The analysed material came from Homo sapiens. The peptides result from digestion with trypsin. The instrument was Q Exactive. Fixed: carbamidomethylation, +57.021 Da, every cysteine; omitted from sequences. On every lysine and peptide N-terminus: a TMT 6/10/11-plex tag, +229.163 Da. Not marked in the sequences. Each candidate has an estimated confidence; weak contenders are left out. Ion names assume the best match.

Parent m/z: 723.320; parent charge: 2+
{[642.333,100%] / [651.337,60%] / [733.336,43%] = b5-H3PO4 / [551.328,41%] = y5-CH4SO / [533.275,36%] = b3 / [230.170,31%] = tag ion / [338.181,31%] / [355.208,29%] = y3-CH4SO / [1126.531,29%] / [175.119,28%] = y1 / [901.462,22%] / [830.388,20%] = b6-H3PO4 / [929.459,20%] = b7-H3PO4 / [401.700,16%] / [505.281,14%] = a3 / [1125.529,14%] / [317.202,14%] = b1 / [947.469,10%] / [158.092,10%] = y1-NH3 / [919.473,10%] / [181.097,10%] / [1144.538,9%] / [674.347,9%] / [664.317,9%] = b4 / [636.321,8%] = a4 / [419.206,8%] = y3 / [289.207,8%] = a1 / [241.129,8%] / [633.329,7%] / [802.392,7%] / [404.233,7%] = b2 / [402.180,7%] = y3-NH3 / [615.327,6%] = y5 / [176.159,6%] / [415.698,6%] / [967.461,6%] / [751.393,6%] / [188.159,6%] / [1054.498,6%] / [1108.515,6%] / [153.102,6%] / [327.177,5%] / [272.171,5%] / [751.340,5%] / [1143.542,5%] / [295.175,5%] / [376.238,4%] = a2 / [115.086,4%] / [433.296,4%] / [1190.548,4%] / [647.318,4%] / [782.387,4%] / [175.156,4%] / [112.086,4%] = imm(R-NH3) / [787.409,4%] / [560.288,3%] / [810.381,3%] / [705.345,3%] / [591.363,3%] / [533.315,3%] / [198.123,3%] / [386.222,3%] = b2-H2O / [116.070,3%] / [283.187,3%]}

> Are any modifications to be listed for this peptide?
Yes. Modification entry: phosphorylation on S5 and oxidation on M9.

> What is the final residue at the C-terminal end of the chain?
That is arginine (R).

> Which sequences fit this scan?
SSEMS[+79.9663]PVPM[+15.9949]R
Confidence: very high, 99%